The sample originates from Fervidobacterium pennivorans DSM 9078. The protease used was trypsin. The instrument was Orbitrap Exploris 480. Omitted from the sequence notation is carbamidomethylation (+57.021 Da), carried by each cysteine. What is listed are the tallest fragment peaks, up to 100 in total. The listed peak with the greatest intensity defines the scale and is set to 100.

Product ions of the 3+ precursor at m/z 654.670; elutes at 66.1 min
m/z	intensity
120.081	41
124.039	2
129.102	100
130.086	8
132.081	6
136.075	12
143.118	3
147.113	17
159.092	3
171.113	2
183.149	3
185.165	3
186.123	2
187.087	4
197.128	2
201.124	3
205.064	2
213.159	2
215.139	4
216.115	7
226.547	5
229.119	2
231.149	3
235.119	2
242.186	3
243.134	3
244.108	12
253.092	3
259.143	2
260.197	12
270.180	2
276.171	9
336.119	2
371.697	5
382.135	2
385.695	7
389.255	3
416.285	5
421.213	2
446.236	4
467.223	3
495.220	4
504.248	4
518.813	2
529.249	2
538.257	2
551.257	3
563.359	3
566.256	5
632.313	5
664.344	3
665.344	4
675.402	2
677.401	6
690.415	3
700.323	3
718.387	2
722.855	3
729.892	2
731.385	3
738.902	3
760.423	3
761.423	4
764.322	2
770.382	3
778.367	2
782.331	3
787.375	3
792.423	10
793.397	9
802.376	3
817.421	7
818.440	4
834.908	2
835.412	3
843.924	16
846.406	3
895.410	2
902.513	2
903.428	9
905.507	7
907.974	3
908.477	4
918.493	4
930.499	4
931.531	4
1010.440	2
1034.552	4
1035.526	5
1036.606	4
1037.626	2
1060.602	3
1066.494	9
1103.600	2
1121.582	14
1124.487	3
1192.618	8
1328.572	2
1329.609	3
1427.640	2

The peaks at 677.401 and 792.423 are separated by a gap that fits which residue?
The two peaks differ by 115.022; this matches aspartate (D), residue mass 115.027.

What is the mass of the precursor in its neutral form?
That works out to 1960.988 Da: (m/z − 1.00728) × 3.

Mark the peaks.
* 120.081 = Imm-F
* 129.102 = y1-H2O
* 130.086 = y1-NH3
* 147.113 = y1
* 186.123 = b3-H2O++
* 242.186 = y2-H2O
* 259.143 = b2-NH3
* 260.197 = y2
* 270.180 = internal-GVL
* 276.171 = b2
* 382.135 = internal-EDH
* 385.695 = b6++
* 389.255 = b3
* 416.285 = y4
* 421.213 = b7++
* 495.220 = internal-IEDH
* 529.249 = b9++
* 563.359 = y5
* 665.344 = y12++
* 677.401 = y6
* 700.323 = b12++
* 722.855 = y13++
* 770.382 = b6
* 778.367 = y14-H2O++
* 787.375 = y14++
* 792.423 = y7
* 802.376 = b14++
* 834.908 = y15-H2O++
* 835.412 = y15-NH3++
* 843.924 = y15++
* 905.507 = y8
* 907.974 = y16++
* 908.477 = y16++ isotope
* 1034.552 = y9
* 1121.582 = y10
* 1192.618 = y11

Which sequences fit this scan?
FKIEDHASELDNFGVLK - very high